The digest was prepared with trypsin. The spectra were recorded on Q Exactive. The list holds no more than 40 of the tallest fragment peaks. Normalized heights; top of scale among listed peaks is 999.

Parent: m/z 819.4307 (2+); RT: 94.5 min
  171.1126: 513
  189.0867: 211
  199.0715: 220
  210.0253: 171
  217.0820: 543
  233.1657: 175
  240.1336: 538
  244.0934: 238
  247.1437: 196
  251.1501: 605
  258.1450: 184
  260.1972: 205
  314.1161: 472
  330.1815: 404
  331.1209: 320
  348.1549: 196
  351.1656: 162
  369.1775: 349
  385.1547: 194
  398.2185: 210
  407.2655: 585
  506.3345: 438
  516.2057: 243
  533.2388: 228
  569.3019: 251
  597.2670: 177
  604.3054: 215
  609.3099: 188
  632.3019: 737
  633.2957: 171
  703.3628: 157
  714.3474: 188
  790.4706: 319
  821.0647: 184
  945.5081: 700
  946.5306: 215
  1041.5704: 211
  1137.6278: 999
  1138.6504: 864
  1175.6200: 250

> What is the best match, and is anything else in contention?
1. GLSENPSYANVVFLK	very strong

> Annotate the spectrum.
b2 at 171.1126; b3-H2O at 240.1336; b3 at 258.1450; y2 at 260.1972; PSY internal at 348.1549; b4-H2O at 369.1775; y3 at 407.2655; y4 at 506.3345; PSYAN internal at 533.2388; PSYANV internal at 632.3019; y10 at 1137.6278

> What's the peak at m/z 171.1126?
m/z 171.1126 represents b2, namely the first 2 residues (GL), charge 1+.